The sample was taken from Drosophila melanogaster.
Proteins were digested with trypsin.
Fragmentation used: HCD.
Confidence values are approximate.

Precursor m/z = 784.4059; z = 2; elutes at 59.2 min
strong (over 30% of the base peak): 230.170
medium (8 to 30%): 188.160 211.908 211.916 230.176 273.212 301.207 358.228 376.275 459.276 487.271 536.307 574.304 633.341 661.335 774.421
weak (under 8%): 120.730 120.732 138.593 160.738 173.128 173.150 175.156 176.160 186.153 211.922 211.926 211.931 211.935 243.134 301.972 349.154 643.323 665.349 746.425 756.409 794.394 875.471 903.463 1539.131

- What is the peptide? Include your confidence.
  (+229.16)-AGESSLEEC(+57.02)K(+229.16) (confidence 99%)

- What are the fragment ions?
  230.170: cleaved tag
273.212: a1
301.207: b1
358.228: b2
376.275: y1
459.276: a3
487.271: b3
536.307: y2
574.304: b4
633.341: a5
643.323: b5-18
661.335: b5
665.349: y3
746.425: a6
756.409: b6-18
774.421: b6
794.394: y4
875.471: a7
903.463: b7

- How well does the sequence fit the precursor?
  The m/z calculates to 784.4055, so the error is +0.5 ppm.